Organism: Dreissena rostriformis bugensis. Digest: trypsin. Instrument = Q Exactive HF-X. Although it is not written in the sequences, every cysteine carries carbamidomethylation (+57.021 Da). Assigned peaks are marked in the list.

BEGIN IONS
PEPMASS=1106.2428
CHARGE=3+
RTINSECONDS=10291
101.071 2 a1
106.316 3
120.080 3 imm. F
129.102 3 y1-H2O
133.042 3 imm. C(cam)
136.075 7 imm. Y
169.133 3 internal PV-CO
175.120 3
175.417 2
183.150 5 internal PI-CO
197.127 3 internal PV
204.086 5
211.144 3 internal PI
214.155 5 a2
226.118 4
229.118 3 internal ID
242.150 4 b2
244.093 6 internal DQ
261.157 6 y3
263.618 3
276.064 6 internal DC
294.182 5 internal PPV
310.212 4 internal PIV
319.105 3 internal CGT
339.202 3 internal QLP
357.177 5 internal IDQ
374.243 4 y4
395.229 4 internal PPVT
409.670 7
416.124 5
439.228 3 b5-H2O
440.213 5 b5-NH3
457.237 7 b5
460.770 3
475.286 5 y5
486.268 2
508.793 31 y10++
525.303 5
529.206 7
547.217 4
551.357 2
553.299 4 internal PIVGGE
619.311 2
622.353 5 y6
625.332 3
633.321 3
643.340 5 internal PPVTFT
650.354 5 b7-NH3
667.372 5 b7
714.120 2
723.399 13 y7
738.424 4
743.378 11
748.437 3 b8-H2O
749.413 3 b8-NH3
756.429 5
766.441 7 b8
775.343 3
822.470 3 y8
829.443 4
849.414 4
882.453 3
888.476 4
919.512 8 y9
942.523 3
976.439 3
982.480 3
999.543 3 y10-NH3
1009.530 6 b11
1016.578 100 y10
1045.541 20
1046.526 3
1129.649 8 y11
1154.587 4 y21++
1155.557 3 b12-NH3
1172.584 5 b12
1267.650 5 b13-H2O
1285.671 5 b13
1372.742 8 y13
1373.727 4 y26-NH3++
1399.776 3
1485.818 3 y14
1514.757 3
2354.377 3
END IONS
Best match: QIGGTPIVGGEYIIDCGTIDQLPPVTFTLGGK
Confidence in the match: almost certain
Molecular formula: C149H238N36O47S
Mass error: +0.1 ppm
Cleavages seen: 18 of 31
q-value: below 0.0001
Residues the ladder does not order: Q1-I2, G3-T5, P6-I7, G9-E11, I14-T18, D20-Q21, G30-K32